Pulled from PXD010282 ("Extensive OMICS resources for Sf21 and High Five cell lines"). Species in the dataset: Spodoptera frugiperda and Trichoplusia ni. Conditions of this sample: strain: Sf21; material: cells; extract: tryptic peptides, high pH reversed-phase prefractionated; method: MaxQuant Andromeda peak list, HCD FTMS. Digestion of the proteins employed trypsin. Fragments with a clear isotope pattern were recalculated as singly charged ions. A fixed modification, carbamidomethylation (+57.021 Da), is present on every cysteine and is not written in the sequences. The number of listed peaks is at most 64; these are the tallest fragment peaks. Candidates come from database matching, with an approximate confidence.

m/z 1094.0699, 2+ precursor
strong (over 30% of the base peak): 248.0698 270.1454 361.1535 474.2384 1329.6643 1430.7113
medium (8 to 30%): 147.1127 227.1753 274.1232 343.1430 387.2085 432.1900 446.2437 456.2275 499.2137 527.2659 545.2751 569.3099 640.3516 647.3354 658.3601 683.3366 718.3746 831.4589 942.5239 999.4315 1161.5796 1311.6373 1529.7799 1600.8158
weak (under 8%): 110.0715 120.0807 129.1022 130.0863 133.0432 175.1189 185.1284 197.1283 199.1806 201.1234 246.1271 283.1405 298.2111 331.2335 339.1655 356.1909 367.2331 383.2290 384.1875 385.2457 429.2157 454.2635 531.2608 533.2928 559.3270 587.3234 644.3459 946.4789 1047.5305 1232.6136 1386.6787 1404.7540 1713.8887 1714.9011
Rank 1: SCLILAVTPANTDLANSDALK
Estimated confidence: secure, 99%
Precursor error: -0.0 ppm
Explained intensity: 81%
Bonds covered: 17 of 20
Observed mass: 2186.125 Da
Residues the ladder does not order: S1-C2, S17-D18, A19-L20
Peak annotations: 147.1127: y(1)+, 331.2335: y(3)+, 533.2928: y(5)+, 647.3354: y(6)+, 718.3746: y(7)+, 831.4589: y(8)+, 946.4789: y(9)+, 1047.5305: y(10)+, 1161.5796: y(11)+, 1232.6136: y(12)+, 1329.6643: y(13)+, 1430.7113: y(14)+, 1529.7799: y(15)+, 1600.8158: y(16)+, 1713.8887: y(17)+, 248.0698: b(2)+, 361.1535: b(3)+, 474.2384: b(4)+, 587.3234: b(5)+, 658.3601: b(6)+, 129.1022: y(1)-H2O+, 130.0863: y(1)-NH3+, 343.1430: b(3)-H2O+, 456.2275: b(4)-H2O+, 569.3099: b(5)-H2O+, 640.3516: b(6)-H2O+, 446.2437: a(4)+, 559.3270: a(5)+, 185.1284: LA internal, 199.1806: LI-CO internal, 201.1234: VT internal, 227.1753: LI internal, 246.1271: CL-CO internal, 270.1454: TPA internal, 274.1232: CL internal, 283.1405: PAN internal, 298.2111: ILA internal, 384.1875: TPAN internal, 385.2457: LAVT internal, 387.2085: CLI internal, 499.2137: PANTD internal, 133.0432: Imm-C(cam), 1714.9011: y(17)+ 13C